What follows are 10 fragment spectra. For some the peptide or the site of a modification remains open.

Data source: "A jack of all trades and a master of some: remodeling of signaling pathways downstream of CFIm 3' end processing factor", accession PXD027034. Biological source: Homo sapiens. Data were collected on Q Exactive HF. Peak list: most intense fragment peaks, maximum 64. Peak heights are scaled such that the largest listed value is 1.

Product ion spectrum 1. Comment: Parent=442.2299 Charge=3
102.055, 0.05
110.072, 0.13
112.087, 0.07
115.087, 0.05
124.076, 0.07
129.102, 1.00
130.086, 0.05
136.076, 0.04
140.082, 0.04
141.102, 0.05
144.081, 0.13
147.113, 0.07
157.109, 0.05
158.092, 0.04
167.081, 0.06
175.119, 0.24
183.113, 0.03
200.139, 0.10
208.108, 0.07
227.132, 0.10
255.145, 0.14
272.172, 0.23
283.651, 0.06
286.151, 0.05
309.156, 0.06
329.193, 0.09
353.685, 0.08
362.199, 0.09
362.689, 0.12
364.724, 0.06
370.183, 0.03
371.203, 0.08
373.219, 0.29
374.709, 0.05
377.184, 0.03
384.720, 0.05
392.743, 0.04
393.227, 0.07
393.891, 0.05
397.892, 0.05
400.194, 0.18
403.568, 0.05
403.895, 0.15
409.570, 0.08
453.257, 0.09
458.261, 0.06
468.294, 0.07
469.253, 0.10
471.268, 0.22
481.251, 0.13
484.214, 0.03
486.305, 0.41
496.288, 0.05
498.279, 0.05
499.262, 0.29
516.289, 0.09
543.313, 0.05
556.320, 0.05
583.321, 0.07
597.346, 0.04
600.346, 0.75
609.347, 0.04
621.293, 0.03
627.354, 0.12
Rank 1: RSSS(ph)VKNITPR
Estimated confidence: 0.40
Runners-up: RSS(ph)SVKNITPR (prob. 0.30); RS(ph)SSVKNITPR (prob. 0.25)
Species: Homo sapiens
Labelled peaks (top candidate):
  600.346 y5
  486.305 y4
  373.219 y3
  499.262 b5-H3PO4
  175.119 y1
  272.172 y2
  400.194 b4-H3PO4
  255.145 y2-NH3
  627.354 b6-H3PO4
  409.570 p-H3PO4+++
  371.203 b7-H3PO4++
  112.087 R-NH3 immonium
  468.294 y4-H2O
  583.321 y5-NH3
  364.724 y6++
  157.109 y1-H2O
  158.092 y1-NH3

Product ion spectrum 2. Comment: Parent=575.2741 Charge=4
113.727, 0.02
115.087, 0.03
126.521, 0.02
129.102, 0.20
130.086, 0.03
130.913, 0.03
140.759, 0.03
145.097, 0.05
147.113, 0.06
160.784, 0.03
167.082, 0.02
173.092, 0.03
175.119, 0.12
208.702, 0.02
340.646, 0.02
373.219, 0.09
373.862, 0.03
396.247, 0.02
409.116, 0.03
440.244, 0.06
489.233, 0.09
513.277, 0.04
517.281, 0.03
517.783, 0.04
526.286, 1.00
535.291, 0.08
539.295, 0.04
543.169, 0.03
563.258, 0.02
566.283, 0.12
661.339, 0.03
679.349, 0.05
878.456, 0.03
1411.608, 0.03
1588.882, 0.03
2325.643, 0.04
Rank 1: no peptide assigned

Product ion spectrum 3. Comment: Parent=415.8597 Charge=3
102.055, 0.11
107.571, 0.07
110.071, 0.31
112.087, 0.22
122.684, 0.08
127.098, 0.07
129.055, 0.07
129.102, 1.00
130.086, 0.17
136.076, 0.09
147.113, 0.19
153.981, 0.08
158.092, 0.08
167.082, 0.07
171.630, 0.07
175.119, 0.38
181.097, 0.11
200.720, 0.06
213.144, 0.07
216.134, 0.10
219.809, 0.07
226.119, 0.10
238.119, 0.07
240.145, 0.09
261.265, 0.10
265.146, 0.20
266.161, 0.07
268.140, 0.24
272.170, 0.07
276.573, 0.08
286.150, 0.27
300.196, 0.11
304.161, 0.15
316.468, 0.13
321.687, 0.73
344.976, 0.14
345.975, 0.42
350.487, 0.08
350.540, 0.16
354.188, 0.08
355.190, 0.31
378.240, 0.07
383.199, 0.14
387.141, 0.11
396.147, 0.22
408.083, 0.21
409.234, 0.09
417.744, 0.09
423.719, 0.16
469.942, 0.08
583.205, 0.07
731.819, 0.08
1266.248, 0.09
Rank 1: unidentified

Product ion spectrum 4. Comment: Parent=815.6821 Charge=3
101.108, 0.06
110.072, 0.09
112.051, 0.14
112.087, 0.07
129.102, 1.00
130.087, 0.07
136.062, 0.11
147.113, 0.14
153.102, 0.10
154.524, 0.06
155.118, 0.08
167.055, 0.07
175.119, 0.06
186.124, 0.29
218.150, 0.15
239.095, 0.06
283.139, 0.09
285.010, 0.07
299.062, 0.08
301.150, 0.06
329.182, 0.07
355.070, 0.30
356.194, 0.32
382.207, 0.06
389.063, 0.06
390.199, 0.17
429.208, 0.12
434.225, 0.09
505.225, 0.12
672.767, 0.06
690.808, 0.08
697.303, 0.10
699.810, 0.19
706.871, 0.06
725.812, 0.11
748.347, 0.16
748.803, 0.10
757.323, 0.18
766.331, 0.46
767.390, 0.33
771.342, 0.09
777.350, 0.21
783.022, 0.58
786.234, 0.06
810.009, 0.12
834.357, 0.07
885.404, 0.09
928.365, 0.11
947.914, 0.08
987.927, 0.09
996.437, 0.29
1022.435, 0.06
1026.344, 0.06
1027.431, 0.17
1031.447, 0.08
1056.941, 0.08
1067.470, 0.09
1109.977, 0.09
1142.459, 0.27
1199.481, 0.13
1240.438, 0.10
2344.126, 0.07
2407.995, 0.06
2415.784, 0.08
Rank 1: unassigned

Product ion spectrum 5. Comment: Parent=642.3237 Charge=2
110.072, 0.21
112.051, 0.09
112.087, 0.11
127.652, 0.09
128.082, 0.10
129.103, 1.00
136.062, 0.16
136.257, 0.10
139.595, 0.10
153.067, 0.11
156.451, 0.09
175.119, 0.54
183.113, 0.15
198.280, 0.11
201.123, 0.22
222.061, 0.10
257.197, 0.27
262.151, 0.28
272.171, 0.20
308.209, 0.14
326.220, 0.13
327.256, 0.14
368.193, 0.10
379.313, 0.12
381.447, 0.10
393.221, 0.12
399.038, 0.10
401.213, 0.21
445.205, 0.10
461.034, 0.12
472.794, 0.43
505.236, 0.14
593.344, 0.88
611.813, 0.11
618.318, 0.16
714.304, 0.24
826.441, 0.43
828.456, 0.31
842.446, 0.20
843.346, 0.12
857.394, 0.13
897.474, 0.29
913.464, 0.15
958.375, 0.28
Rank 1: no peptide assigned

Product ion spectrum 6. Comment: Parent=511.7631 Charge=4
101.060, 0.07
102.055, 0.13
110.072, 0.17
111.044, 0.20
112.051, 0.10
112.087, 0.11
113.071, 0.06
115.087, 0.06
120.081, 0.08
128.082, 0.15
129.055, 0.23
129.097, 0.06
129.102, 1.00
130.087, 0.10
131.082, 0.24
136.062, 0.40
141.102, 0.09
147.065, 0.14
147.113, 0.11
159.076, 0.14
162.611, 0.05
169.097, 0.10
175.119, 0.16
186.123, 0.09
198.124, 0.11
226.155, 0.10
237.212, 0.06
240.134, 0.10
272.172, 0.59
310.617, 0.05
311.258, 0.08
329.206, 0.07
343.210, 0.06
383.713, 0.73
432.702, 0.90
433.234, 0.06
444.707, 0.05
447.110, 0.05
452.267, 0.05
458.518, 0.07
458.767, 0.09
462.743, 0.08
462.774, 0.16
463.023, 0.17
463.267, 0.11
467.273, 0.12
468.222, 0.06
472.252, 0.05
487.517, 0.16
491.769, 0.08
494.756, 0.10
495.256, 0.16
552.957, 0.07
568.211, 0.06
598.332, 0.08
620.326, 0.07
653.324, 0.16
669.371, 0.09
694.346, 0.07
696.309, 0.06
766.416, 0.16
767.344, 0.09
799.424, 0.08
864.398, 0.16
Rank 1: no confident match

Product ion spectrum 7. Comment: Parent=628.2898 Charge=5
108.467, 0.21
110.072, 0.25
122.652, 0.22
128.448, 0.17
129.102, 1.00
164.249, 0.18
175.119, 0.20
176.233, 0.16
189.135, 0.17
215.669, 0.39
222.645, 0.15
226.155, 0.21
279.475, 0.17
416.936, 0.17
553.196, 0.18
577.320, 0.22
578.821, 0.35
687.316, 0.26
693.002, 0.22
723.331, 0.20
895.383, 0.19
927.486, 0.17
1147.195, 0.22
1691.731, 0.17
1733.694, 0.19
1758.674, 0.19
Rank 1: no confident match

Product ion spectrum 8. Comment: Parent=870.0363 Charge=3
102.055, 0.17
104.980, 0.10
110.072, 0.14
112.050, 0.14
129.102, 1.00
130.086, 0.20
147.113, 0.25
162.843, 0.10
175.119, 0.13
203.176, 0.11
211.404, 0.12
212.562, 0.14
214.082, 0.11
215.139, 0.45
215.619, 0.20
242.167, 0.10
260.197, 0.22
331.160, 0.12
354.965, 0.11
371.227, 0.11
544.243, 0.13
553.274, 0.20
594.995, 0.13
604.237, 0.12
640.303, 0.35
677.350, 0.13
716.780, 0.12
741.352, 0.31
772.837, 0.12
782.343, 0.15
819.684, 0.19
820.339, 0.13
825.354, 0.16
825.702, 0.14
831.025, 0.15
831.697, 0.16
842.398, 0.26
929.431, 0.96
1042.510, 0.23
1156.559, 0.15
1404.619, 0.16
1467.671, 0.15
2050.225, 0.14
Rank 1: unknown

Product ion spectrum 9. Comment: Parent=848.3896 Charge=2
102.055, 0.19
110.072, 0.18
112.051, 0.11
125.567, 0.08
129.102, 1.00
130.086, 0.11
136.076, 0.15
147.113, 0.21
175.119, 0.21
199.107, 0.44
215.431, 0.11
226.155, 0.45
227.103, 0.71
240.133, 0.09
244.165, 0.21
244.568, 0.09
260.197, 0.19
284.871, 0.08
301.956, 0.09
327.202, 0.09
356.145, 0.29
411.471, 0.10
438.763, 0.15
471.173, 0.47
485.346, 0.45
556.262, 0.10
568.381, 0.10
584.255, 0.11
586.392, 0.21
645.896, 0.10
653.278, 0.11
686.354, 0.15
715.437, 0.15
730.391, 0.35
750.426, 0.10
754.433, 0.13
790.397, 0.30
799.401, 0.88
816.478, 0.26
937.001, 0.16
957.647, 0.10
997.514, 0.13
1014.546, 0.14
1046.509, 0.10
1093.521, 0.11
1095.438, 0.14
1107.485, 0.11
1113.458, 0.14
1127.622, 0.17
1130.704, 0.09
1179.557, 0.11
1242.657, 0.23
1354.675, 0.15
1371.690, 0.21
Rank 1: no reliable match

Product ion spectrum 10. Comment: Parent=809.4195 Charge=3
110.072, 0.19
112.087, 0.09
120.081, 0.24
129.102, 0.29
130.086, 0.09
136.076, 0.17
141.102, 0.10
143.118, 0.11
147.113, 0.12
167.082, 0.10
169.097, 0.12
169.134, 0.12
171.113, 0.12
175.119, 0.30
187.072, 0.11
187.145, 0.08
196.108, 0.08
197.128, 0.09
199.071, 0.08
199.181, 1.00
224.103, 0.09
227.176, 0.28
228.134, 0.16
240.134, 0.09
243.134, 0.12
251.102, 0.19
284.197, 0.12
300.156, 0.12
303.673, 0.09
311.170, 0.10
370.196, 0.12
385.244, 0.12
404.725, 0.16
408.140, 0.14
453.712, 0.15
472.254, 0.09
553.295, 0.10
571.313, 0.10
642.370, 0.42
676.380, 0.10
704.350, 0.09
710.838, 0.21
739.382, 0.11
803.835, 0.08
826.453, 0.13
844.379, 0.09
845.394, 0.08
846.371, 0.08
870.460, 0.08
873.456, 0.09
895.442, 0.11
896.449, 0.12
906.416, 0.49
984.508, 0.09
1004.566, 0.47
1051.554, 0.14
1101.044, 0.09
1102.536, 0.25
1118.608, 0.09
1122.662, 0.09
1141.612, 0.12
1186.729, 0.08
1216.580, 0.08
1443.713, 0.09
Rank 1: no peptide assigned